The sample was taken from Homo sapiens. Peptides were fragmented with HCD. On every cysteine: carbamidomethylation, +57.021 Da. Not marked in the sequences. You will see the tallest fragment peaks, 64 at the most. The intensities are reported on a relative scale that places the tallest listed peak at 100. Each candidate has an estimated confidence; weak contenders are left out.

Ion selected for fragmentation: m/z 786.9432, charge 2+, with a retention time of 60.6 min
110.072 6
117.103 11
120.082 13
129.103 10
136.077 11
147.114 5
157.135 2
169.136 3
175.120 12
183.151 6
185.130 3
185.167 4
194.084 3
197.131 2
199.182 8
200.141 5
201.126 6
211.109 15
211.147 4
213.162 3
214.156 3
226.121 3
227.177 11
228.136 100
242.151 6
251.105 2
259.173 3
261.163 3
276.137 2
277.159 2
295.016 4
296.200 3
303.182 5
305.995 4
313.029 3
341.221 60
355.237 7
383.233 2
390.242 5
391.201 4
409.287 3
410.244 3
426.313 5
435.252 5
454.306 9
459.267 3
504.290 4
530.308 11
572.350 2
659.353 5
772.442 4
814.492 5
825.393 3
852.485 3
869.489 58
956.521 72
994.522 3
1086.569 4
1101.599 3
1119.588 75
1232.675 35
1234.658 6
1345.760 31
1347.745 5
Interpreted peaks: {"175.120": "y1+", "303.182": "y2+", "530.308": "y4+", "659.353": "y5+", "772.442": "y6+", "869.489": "y7+", "435.252": "y7++", "956.521": "y8+", "1119.588": "y9+", "1232.675": "y10+", "1345.760": "y11+", "228.136": "b2+", "341.221": "b3+", "454.306": "b4+", "211.109": "b2-NH3+", "200.141": "a2+", "426.313": "a4+", "183.151": "internal-PI-CO", "199.182": "internal-LL-CO", "211.147": "internal-PI", "214.156": "internal-QL-CO", "227.177": "internal-LL", "242.151": "internal-QL", "251.105": "internal-YS", "277.159": "internal-LY", "355.237": "internal-QLL", "390.242": "internal-LLY", "136.077": "Y immonium"}
Interpretation: VQLLYSPIENIQR 99%
Modified residues: none
Chemical formula: C71H117N19O21
Error: +3.0 ppm
Share of listed intensity explained: 79%
Bonds covered: 10 of 12
From protein: Catenin beta-1 (CTNNB1, P35222)
Position in protein: 600-612
Protein's organism: Homo sapiens
Neutral mass: 1571.872 Da